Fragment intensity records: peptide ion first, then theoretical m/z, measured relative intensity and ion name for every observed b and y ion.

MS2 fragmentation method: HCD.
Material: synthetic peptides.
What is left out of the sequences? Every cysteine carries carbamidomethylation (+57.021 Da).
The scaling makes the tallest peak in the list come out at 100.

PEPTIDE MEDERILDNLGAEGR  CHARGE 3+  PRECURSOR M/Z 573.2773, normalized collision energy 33
175.119 6 y1+
181.095 1 y3++
216.614 1 y4++
232.140 21 y2+
245.124 1 y5++
261.090 12 b2+
301.666 1 y6++
331.134 2 b5++
361.183 9 y3+
376.117 2 b3+
387.676 2 b6++
432.220 14 y4+
444.218 1 b7++
489.242 100 y5+
501.732 4 b8++
505.160 1 b4+
558.753 3 b9++
602.326 11 y6+
607.336 4 y11++
615.295 2 b10++
643.806 1 b11++
661.261 6 b5+
671.857 27 y12++
716.369 14 y7+
729.371 35 y13++
774.345 6 b6+
793.892 24 y14++
831.396 6 y8+
887.429 3 b7+
944.480 2 y9+
1002.456 10 b8+
1057.564 1 y10+
1116.499 16 b9+
1229.583 1 b10+

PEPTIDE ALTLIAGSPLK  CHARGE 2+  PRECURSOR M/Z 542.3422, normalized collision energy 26
147.113 12 y1+
185.128 45 b2+
260.197 3 y2+
286.176 32 b3+
343.216 2 y7++
357.250 16 y3+
399.260 18 b4+
399.758 2 y8++
444.282 5 y4+
450.282 11 y9++
501.303 28 y5+
506.824 1 y10++
512.344 6 b5+
572.340 66 y6+
583.381 3 b6+
640.403 1 b7+
685.424 100 y7+
727.435 3 b8+
798.508 41 y8+
824.488 1 b9+
899.556 98 y9+
937.572 1 b10+
1012.640 2 y10+

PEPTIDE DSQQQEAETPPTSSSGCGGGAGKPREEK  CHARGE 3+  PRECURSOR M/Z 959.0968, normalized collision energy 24
203.066 1 b2+
276.155 1 y2+
331.125 4 b3+
459.183 8 b4+
543.289 1 y11++
587.242 8 b5+
651.815 3 y13++
658.352 4 y5+
695.331 3 y14++
716.285 9 b6+
738.847 3 y15++
782.363 5 y16++
787.322 6 b7+
832.886 2 y17++
881.413 6 y18++
916.364 5 b8+
929.939 100 y19++
980.463 36 y20++
1017.412 13 b9+
1044.984 26 y21++
1080.503 46 y22++
1114.465 1 b10+
1145.024 36 y23++
1209.053 22 y24++
1273.083 9 y25++

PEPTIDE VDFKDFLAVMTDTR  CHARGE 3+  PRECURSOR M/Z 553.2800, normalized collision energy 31
175.119 5 y1+
215.103 7 b2+
246.624 2 y4++
276.167 75 y2+
312.145 9 y5++
361.679 2 y6++
362.171 2 b3+
376.684 1 b6++
391.194 15 y3+
433.226 3 b7++
468.745 4 b8++
490.266 2 b4+
492.241 65 y4+
518.279 1 b9++
623.282 100 y5+
648.834 1 y11++
722.350 40 y6+
752.361 15 b6+
779.882 2 y13++
793.387 22 y7+
865.445 16 b7+
906.471 2 y8+
936.483 44 b8+
1035.551 11 b9+
1168.567 2 y10+

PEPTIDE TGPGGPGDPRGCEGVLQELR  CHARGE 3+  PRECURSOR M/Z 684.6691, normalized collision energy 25
159.076 3 b2+
175.119 1 y1+
256.129 1 b3+
288.203 3 y2+
313.151 5 b4+
370.172 5 b5+
545.304 1 y4+
639.273 16 b8+
648.275 2 b14++
707.367 100 y12++
841.918 29 y15++
870.428 18 y16++
898.939 12 y17++
947.465 6 y18++
975.976 2 y19++

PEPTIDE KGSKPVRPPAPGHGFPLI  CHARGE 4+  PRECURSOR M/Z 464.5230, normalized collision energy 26
132.102 33 y1+
245.186 3 y2+
273.156 1 b3+
342.239 2 y3+
377.240 1 b7++
401.251 1 b4+
437.254 2 b13+++
453.263 1 y13+++
456.262 25 b14+++
505.284 100 b15+++
509.811 1 b10++
528.312 7 y15+++
537.635 13 b16+++
575.330 24 b17+++
576.330 3 y17+++
655.378 2 b13++
683.889 8 b14++
757.423 39 b15++

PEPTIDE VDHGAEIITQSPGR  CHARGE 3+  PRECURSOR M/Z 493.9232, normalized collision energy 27
165.100 4 y3++
175.119 4 y1+
208.616 2 y4++
215.103 1 b2+
232.140 2 y2+
272.646 3 y5++
305.135 1 b6++
323.169 15 y6++
329.193 25 y3+
352.162 3 b3+
361.677 6 b7++
379.711 1 y7++
409.183 1 b4+
416.225 61 y4+
418.219 5 b8++
468.743 12 b9++
480.220 4 b5+
532.772 1 b10++
544.284 51 y5+
576.288 1 b11++
609.263 40 b6+
645.331 97 y6+
690.847 1 y13++
722.347 100 b7+
758.416 7 y7+
835.431 24 b8+
936.479 2 b9+
1064.537 1 b10+

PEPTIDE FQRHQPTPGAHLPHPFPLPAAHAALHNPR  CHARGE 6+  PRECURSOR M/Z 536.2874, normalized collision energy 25
175.119 4 y1+
262.140 2 y4++
272.172 10 y2+
276.134 1 b2+
305.835 4 y8+++
329.514 2 y9+++
349.180 18 b5++
385.544 24 y11+++
386.215 13 y3+
389.720 4 y7++
397.706 2 b6++
419.879 3 b11+++
448.230 25 b7++
455.590 5 y13+++
457.574 2 b12+++
458.249 14 y8++
493.768 12 y9++
523.274 8 y4+
525.267 2 b9++
529.286 14 y10++
535.611 31 b14+++
536.963 37 y15+++
560.786 3 b10++
567.962 5 b15+++
569.294 11 b4+
577.812 100 y11++
582.650 1 y16+++
615.001 2 y17+++
616.985 38 b16+++
629.315 11 b11++
634.355 5 y12++
636.358 7 y5+
649.336 3 b17+++
682.881 38 y13++
685.857 13 b12++
687.031 14 b18+++
697.353 9 b5+
707.395 9 y6+
719.382 2 b19+++
734.384 3 b13++
743.061 4 b20+++
756.415 2 y14++
773.419 5 y22+++
778.432 9 y7+
802.913 8 b14++
804.942 5 y15++
895.453 1 b7+
915.491 3 y8+
924.974 2 b16++
986.528 1 y9+
1154.618 2 y11+

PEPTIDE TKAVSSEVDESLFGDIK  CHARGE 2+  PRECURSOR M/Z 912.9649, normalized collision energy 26
147.113 14 y1+
230.150 68 b2+
260.197 58 y2+
301.187 38 b3+
375.224 5 y3+
400.255 59 b4+
432.245 27 y4+
487.287 21 b5+
574.320 14 b6+
579.314 26 y5+
692.398 7 y6+
703.362 25 b7+
779.430 21 y7+
783.370 11 b15++
802.430 28 b8+
862.441 17 y16++
908.472 32 y8+
917.457 25 b9+
1023.499 41 y9+
1046.500 9 b10+
1122.568 44 y10+
1133.532 6 b11+
1246.616 12 b12+
1251.610 24 y11+
1338.642 46 y12+
1393.685 13 b13+
1425.674 100 y13+
1450.706 4 b14+
1524.743 28 y14+
1565.733 23 b15+
1595.780 44 y15+
1678.817 5 b16+